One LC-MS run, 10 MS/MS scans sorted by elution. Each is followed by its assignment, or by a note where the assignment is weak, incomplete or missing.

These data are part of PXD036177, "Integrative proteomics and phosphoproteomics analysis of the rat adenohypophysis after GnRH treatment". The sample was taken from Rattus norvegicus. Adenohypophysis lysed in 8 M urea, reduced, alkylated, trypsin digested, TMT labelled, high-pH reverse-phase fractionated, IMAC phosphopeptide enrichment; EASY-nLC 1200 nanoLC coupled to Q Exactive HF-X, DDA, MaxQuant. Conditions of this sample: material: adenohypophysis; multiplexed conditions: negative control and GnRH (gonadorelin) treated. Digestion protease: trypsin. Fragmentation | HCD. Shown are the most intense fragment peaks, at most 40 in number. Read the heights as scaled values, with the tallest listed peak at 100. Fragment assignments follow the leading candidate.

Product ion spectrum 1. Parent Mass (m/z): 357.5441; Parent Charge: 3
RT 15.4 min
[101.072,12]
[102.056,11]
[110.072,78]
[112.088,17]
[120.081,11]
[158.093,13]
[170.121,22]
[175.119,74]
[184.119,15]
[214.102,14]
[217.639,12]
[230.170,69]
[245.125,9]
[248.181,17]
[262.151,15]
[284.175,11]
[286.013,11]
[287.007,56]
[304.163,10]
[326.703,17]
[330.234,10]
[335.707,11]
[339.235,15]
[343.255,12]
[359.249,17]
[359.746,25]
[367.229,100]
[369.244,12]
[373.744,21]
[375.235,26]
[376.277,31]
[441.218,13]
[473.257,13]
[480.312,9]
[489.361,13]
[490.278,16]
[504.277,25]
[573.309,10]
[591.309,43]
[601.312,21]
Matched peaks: imm E = 102.056 | imm H = 110.072 | imm R-17 = 112.088 | y1-17 = 158.093 | y1 = 175.119 | b1^2 = 184.119 | whole tag = 230.170 | y2-17 = 245.125 | y2 = 262.151 | b3^2 = 284.175 | a1 = 339.235 | b1 = 367.229 | y3 = 375.235 | b2 = 480.312 | y4 = 504.277 | y5 = 591.309
Likeliest peptide: (+229.16)-HLSELSR [very high, 99%]

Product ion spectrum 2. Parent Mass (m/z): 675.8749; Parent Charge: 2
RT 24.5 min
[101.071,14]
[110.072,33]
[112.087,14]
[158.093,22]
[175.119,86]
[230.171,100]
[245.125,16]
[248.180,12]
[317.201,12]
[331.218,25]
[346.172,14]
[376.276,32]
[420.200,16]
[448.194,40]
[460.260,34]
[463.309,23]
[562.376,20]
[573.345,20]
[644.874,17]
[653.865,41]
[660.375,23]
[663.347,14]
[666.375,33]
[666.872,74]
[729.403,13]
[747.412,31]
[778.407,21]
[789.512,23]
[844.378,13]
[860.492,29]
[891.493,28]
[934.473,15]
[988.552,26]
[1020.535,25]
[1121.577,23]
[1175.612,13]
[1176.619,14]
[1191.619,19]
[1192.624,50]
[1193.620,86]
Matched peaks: imm Q = 101.071 | imm R-17 = 112.087 | y1-17 = 158.093 | y1 = 175.119 | whole tag = 230.171 | y2-17 = 245.125 | b1 = 331.218 | y3-17 = 346.172 | b2 = 460.260 | b3 = 573.345 | b4 = 660.375 | parent-18^2 = 666.872 | b5-18 = 729.403 | b5 = 747.412 | y7 = 778.407 | b6 = 860.492 | y8 = 891.493 | b7 = 988.552 | y9 = 1020.535
Likeliest peptide: (+229.16)-TELSSLQTSR [very high, 99%]

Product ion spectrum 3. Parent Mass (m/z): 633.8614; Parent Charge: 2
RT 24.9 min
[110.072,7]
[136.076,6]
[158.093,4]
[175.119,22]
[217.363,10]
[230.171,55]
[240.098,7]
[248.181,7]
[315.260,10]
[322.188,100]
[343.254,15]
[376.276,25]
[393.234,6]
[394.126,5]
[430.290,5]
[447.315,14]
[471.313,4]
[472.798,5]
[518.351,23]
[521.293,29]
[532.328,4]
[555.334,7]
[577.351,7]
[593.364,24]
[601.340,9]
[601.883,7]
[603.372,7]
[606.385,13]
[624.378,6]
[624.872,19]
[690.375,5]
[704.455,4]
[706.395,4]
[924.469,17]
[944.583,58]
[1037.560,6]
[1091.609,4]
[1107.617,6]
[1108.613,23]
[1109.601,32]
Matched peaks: whole tag = 230.171 | a1 = 315.260 | b1 = 343.254 | y1 = 376.276 | b2 = 430.290 | y3 = 577.351 | b4 = 690.375 | y4 = 706.395 | y6 = 924.469
Likeliest peptide: (+229.16)-ISMENSK(+229.16) [high, 90%]

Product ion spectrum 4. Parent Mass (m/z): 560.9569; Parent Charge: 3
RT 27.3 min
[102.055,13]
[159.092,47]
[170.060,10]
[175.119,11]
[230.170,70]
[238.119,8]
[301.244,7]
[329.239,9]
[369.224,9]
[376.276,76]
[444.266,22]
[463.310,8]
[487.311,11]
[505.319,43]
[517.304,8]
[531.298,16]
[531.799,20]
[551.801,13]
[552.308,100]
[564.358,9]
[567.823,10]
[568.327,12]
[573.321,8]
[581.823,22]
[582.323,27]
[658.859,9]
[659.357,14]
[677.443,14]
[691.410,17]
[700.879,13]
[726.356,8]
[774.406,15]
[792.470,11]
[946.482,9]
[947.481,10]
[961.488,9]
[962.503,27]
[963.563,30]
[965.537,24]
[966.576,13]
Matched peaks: y1 = 175.119 | whole tag = 230.170 | b3-18 = 517.304 | y8 = 726.356
Likeliest peptide: (+229.16)-AAYYSAVGPGPGADR [low, 60%]; or none of these [low, 40%]

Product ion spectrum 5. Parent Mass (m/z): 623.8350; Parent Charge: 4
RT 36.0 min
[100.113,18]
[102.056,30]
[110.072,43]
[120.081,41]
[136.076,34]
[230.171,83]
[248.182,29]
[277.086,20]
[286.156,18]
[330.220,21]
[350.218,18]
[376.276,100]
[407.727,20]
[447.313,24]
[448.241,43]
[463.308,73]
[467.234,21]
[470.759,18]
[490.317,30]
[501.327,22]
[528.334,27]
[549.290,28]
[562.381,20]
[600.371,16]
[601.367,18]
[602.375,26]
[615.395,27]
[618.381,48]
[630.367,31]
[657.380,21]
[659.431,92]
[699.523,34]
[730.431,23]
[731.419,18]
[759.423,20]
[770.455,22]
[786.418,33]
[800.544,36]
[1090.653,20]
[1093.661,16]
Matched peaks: imm E = 102.056 | whole tag = 230.171 | y4^2 = 330.220 | y1 = 376.276 | y2 = 463.308 | b3 = 501.327 | y3 = 562.381 | a4 = 602.375 | b4 = 630.367 | y4 = 659.431 | b5 = 731.419 | y5-18 = 770.455
Likeliest peptide: (+229.16)-TAVETTSGALEATENEPVSK(+229.16) [high, 90%]

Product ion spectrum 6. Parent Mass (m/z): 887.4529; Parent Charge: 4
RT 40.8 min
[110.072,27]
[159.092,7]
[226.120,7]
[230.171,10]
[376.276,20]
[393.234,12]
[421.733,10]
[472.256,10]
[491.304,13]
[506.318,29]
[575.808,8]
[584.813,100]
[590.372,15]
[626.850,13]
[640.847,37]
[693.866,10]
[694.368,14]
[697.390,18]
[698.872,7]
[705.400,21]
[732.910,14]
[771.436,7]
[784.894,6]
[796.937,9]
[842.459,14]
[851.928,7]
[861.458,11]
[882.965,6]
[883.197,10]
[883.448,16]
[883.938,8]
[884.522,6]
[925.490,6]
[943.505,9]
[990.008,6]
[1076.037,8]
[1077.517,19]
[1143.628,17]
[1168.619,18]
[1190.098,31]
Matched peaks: imm H = 110.072 | int PQ = 226.120 | whole tag = 230.171 | y1 = 376.276 | b1 = 393.234 | y5^2 = 421.733 | y6^2 = 472.256 | y2 = 491.304 | b2 = 506.318 | y8-18^2 = 575.808 | y8^2 = 584.813 | y3 = 590.372 | b9^2 = 640.847 | b10^2 = 697.390 | y10^2 = 698.872 | y4 = 705.400 | b11^2 = 732.910 | y12^2 = 784.894 | b12^2 = 796.937 | y5 = 842.459 | b13^2 = 861.458 | parent-17^4 = 883.197 | parent-17^4 isotope = 883.448 | b14^2 = 925.490 | y6 = 943.505 | b15^2 = 990.008 | b17^2 = 1076.037 | y17^2 = 1077.517 | b8 = 1143.628 | y8 = 1168.619 | b19^2 = 1190.098
Likeliest peptide: (+229.16)-YLPPQTVDHIAQEQEGDLDPQTHDVDK(+229.16) [very high, 99%]

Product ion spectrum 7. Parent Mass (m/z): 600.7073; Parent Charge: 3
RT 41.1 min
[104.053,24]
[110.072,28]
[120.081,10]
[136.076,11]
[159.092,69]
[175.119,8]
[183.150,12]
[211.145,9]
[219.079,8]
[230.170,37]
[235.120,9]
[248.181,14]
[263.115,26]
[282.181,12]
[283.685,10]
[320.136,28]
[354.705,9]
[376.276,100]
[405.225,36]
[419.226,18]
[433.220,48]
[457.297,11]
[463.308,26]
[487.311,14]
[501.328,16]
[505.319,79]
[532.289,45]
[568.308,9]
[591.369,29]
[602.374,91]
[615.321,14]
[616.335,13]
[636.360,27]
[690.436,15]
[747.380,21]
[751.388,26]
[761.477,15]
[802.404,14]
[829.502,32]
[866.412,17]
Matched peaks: whole tag = 230.170 | int PLA = 282.181 | y1 = 376.276 | y2 = 463.308 | b3 = 501.328 | y3 = 591.369 | y4 = 690.436 | y5 = 761.477 | b6 = 829.502
Likeliest peptide: (+229.16)-SLAVTQPLAVQSK(+229.16) [high, 95%]

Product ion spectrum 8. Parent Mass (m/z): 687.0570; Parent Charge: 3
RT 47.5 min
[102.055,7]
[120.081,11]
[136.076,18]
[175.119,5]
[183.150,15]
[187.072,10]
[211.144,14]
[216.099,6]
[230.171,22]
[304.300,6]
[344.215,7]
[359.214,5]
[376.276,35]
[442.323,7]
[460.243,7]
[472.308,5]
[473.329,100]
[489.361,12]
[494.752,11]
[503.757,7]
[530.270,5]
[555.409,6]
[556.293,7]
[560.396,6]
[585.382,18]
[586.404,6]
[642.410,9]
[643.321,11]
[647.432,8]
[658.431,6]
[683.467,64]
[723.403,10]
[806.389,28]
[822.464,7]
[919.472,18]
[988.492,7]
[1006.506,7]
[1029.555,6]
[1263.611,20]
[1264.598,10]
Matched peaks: imm E = 102.055 | imm Y = 136.076 | int IP-28 = 183.150 | int GE = 187.072 | int IP = 211.144 | int SAG = 216.099 | whole tag = 230.171 | b1 = 344.215 | y1 = 376.276 | y2 = 473.329 | b3 = 556.293 | b4 = 643.321 | y4 = 683.467 | b5 = 806.389 | b6 = 919.472 | b7-18 = 988.492 | b7 = 1006.506 | b10 = 1263.611
Likeliest peptide: (+229.16)-NPDSYLSAGEIPLPK(+229.16) [very high, 99%]

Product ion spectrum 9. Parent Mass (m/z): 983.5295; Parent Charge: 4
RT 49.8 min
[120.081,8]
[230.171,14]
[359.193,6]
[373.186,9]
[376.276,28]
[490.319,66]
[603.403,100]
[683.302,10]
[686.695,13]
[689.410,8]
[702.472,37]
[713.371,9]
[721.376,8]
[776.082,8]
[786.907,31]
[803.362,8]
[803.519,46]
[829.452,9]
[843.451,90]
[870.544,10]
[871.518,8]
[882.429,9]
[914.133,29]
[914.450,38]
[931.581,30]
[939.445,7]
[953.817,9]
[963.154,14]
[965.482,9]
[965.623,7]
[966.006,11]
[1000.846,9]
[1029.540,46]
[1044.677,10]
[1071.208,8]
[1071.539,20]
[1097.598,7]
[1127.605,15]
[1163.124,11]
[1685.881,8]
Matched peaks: imm F = 120.081 | whole tag = 230.171 | int PFQ = 373.186 | y1 = 376.276 | y2 = 490.319 | y3 = 603.403 | b13^3 = 686.695 | y4 = 702.472 | b8^2 = 713.371 | b9^2 = 786.907 | b5 = 803.362 | y5 = 803.519 | b10^2 = 843.451 | b20^3 = 914.133 | y6 = 931.581 | b21^3 = 963.154 | b22^3 = 1000.846 | b13^2 = 1029.540 | b15^2 = 1127.605 | b16^2 = 1163.124 | b10 = 1685.881
Likeliest peptide: (+229.16)-VDDEDK(+229.16)QHFIPFQPVAGENDFLQTVINK(+229.16) [very high, 99%]

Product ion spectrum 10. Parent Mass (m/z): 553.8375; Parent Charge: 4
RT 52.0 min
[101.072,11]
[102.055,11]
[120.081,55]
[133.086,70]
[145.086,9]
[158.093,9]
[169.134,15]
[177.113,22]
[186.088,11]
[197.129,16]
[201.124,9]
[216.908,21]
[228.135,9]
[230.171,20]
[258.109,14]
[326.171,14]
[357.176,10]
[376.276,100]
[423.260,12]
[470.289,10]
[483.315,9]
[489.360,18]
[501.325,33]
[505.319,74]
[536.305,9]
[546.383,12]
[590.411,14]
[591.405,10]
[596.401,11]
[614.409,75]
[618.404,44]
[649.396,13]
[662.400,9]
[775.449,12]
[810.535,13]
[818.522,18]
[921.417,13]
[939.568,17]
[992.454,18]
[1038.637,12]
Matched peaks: imm Q = 101.072 | imm E = 102.055 | int PV-28 = 169.134 | int PV = 197.129 | int SL = 201.124 | int VQ = 228.135 | whole tag = 230.171 | int QE = 258.109 | int PVE = 326.171 | int EVQ = 357.176 | y1 = 376.276 | b3-18 = 483.315 | b3 = 501.325 | y2 = 505.319 | b4-18 = 596.401 | b4 = 614.409 | y3 = 618.404 | b6 = 810.535 | y5 = 818.522 | b7 = 939.568 | b8 = 1038.637
Likeliest peptide: (+229.16)-IASLPVEVQEVSLLEK(+229.16) [very high, 99%]